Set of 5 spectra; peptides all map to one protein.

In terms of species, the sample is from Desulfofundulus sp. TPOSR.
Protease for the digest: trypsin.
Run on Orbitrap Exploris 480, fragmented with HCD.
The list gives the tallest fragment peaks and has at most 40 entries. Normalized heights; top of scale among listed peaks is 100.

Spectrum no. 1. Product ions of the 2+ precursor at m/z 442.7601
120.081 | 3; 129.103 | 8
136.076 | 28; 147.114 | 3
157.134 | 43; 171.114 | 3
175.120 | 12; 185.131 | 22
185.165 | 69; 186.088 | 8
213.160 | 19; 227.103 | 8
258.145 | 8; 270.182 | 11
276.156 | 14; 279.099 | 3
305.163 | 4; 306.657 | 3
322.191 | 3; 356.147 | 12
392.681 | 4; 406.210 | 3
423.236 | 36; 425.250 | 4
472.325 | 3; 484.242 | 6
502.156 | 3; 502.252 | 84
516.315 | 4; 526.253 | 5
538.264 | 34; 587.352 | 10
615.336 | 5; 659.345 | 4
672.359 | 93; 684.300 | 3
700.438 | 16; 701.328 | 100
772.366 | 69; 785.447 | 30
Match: VLGLPEEK, probability 99%
Fragment matches:
147.114,y1 +K
276.156,y2 +E
502.252,y4 +PE
615.336,y5 +L
672.359,y6 +G
785.447,y7 +L
213.160,b2 +VL
270.182,b3 +G
129.103,y1-H2O
258.145,y2-H2O
484.242,y4-H2O
185.165,a2
171.114,internal-LG
227.103,internal-PE
356.147,internal-PEE

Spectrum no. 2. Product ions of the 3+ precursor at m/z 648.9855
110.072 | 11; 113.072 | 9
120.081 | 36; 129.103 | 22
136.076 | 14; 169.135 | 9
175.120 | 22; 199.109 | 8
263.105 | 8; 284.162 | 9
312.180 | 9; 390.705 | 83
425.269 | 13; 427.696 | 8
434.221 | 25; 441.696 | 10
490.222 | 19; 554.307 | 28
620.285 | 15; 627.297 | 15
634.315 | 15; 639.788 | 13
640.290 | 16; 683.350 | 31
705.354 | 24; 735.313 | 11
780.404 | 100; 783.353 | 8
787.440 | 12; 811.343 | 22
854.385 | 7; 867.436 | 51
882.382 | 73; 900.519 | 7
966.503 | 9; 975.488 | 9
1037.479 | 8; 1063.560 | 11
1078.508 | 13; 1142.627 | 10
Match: FDFTHYAPVSPEELHR, probability 99%
Fragment matches:
175.120,y1 +R
312.180,y2 +H
425.269,y3 +L
554.307,y4 +E
683.350,y5 +E
780.404,y6 +P
390.705,y6^2
867.436,y7 +S
434.221,y7^2
966.503,y8 +V
1063.560,y9 +P
263.105,b2 +FD
811.343,b6
882.382,b7 +A
441.696,b7^2
490.222,b8^2 +P
1078.508,b9 +V
783.353,a6
854.385,a7
284.162,internal-PVS
110.072,imm. H
120.081,imm. F
136.076,imm. Y
Likely co-fragmented peptide: KYPEVAVIAGNVATAEGTR [z=3] - y6 634.315, y7 705.354, b7 787.440, b8 900.519, y10 975.488, b11 1142.627

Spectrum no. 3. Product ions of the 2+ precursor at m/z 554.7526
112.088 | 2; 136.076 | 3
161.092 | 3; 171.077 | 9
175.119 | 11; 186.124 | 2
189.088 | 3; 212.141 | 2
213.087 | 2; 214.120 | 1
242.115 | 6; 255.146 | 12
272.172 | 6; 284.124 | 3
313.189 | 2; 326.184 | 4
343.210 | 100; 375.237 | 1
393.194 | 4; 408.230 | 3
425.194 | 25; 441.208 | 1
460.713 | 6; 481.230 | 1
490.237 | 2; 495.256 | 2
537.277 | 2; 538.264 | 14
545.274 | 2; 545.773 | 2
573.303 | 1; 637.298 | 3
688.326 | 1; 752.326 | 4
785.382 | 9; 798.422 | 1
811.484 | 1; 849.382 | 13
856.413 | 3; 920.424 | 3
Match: TSAPDM[Oxidation]DSLR, probability 99%
Fragment matches:
175.119,y1 +R
375.237,y3 +SL
637.298,y5 +M[Oxidation]D
752.326,y6 +D
849.382,y7 +P
425.194,y7^2
920.424,y8 +A
460.713,y8^2
189.088,b2 +TS
573.303,y5-CH4SO
688.326,y6-CH4SO
785.382,y7-CH4SO
393.194,y7-CH4SO^2
171.077,b2-H2O
242.115,b3-H2O
161.092,a2
284.124,internal-APD
112.088,imm. R-NH3

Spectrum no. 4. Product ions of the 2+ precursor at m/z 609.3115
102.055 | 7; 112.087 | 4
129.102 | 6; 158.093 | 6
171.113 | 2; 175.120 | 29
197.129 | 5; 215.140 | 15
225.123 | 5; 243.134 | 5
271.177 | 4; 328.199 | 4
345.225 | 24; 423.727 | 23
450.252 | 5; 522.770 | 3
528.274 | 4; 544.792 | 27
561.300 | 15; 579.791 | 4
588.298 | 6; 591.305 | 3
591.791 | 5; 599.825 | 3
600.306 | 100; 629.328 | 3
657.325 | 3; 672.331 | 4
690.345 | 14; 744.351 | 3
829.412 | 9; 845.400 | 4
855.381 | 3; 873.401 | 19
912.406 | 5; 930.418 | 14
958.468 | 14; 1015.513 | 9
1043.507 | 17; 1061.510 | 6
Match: ELERESEGLR, probability 99%
Fragment matches:
175.120,y1 +R
345.225,y3 +GL
561.300,y5 +SE
690.345,y6 +E
423.727,y7^2 +R
544.792,y9^2 +LE
243.134,b2 +EL
528.274,b4 +ER
657.325,b5 +E
744.351,b6 +S
873.401,b7 +E
930.418,b8 +G
1043.507,b9 +L
158.093,y1-NH3
271.177,y2-NH3
328.199,y3-NH3
672.331,y6-H2O
829.412,y7-NH3
958.468,y8-NH3
225.123,b2-H2O
855.381,b7-H2O
912.406,b8-H2O
102.055,a1
215.140,a2
629.328,a5
845.400,a7
1015.513,a9
600.306,precursor-H2O^2
171.113,internal-GL
112.087,imm. R-NH3

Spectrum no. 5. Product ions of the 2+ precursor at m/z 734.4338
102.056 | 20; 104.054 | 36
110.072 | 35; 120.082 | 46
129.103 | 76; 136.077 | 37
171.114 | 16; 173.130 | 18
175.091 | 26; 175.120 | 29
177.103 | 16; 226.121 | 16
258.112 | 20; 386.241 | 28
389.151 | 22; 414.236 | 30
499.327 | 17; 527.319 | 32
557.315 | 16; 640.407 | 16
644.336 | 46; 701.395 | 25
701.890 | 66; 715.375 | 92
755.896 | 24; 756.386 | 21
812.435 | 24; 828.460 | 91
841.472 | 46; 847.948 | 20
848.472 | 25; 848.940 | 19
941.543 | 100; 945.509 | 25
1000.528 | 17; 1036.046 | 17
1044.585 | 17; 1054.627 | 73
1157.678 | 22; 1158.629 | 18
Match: LGSGVILLASPVGER, probability 99%
Fragment matches:
175.120,y1 +R
644.336,y6
715.375,y7 +A
828.460,y8 +L
941.543,y9 +L
1054.627,y10 +I
171.114,b2 +LG
414.236,b5 +SGV
527.319,b6 +I
640.407,b7 +L
386.241,a5
499.327,a6
102.056,imm. E

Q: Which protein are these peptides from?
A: Alanine--tRNA ligase (alaS, A0A1M6ID53, Desulfofundulus thermosubterraneus).

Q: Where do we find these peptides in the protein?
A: VLGLPEEK (112-119), FDFTHYAPVSPEELHR (596-611), ELERESEGLR (741-750), TSAPDMDSLR (778-787), LGSGVILLASPVGER (797-811).

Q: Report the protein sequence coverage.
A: Residues covered: 59; residues in the protein: 878; coverage: 7%.